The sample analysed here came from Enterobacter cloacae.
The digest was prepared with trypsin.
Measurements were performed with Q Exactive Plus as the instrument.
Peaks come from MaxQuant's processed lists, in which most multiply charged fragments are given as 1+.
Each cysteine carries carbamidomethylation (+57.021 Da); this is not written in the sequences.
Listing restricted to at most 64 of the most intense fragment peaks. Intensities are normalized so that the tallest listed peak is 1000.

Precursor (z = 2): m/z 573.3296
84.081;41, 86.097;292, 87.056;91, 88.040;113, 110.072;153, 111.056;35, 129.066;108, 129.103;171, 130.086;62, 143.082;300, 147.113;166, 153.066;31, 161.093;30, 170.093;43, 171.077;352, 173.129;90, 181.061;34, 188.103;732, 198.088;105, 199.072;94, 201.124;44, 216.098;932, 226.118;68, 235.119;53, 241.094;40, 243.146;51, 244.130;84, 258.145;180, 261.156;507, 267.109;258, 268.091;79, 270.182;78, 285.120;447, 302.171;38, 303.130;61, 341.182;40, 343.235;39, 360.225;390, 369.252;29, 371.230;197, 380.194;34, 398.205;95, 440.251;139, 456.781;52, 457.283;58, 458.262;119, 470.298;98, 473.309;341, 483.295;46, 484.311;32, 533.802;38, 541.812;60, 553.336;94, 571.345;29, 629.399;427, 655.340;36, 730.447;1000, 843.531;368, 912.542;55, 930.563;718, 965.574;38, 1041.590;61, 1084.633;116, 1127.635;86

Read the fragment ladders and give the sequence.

The neutral mass calculated from the precursor m/z 573.3296 and charge 2+ is 1144.645 Da.

y series, read from the C-terminus, starting from water plus a proton (19.018):
y1 147.113: +128.095 = K
y2 261.156: +114.043 = N
y3 360.225: +99.069 = V
y4 473.309: +113.084 = L/I
y? 629.399: +156.090 = a gap that fits R, or G + V (order open)
y? 730.447: +101.048 = T
y? 843.531: +113.084 = L/I
y? 930.563: +87.032 = S
From: last y ion; to: whole peptide (MH+); difference: 215.09 = a gap that fits N + T, or Q + S (order open)

b-ion series, N-terminus onward, starting at 1.007 (a proton):
b2 216.098: +215.091 = a gap that fits N + T, or Q + S (order open)
b3 303.130: +87.032 = S

Combined: <215.091>SLT<156.090>LVNK. These steps give only the mass of each gap. L is written for L/I.

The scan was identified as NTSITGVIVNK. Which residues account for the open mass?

215.091: NT, 215.091 by calculation
156.090: GV, 156.090 by calculation
The whole peptide comes to 1144.645 Da, against 1144.645 measured.

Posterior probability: 99%
Ions assigned: 84.081 (immonium K-NH3) | 86.097 (immonium L/I) | 87.056 (a_1) | 129.103 (y_1-H2O) | 130.086 (y_1-NH3) | 147.113 (y_1) | 173.129 (int SI-CO) | 188.103 (a_2) | 198.088 (b_2-H2O) | 199.072 (b_2-NH3) | 201.124 (int SI) | 216.098 (b_2) | 243.146 (y_2-H2O) | 244.130 (y_2-NH3) | 258.145 (int TGV) | 261.156 (y_2) | 270.182 (int GVI) | 285.120 (b_3-H2O) | 302.171 (int TSI) | 303.130 (b_3) | 360.225 (y_3) | 369.252 (int GVIV) | 371.230 (int ITGV) | 398.205 (b_4-H2O) | 456.781 (y_9-H2O 2+) | 457.283 (y_9-H2O 2+ M+1) | 473.309 (y_4) | 629.399 (y_6) | 655.340 (b_7-H2O) | 730.447 (y_7) | 843.531 (y_8) | 930.563 (y_9)